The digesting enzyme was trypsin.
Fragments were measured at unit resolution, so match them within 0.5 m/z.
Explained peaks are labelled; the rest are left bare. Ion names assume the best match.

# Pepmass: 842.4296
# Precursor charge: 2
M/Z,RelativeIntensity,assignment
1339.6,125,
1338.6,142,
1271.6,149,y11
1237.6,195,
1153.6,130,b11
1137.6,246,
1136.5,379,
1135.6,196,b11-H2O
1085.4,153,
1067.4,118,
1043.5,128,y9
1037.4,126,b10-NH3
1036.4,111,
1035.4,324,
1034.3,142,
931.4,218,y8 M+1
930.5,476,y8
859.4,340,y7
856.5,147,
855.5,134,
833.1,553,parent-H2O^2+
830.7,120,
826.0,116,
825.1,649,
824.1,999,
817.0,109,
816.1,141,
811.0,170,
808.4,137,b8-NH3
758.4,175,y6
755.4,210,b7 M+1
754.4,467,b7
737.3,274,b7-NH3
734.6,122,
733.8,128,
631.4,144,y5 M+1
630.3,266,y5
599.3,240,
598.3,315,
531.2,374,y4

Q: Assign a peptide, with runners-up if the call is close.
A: NNALNNIATQVNQNR (0.99)